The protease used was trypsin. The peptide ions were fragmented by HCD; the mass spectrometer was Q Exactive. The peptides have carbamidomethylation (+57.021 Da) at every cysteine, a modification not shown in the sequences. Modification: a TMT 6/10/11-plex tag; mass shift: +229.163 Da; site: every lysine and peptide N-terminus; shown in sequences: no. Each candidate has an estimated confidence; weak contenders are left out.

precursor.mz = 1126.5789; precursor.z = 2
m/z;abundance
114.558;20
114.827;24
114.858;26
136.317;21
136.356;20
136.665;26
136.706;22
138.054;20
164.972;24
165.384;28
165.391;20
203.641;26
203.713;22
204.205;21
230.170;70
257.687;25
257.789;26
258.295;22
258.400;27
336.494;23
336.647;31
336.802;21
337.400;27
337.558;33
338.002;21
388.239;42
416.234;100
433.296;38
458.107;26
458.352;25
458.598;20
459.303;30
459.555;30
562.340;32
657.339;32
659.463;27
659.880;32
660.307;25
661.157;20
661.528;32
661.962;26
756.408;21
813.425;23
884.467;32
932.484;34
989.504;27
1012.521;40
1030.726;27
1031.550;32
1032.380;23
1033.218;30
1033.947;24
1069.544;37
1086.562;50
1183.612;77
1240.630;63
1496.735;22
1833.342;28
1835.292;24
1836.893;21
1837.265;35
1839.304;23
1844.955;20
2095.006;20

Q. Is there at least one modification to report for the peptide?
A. The answer is no.

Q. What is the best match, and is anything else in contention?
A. GEPGSVGAQGPPGPSGEEGK
How sure: 0.99

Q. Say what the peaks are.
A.
ion	m/z
cleaved tag	230.170
a2	388.239
b2	416.234
y2	433.296
y3	562.340
b5	657.339
b6	756.408
b7	813.425
b8	884.467
y7	932.484
y8	989.504
b9	1012.521
b10	1069.544
y9	1086.562
y10	1183.612
y11	1240.630
y14	1496.735

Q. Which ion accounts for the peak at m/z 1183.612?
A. The annotation at m/z 1183.612 is y10, which stands for the last 10 residues (PPGPSGEEGK), charge 1+.

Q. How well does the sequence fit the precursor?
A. The m/z calculates to 1126.5816, so the error is -2.4 ppm.

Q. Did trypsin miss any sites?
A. No.

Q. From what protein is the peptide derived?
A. Collagen alpha-2(I) chain (Col1a2, Q01149), residues 367 to 386.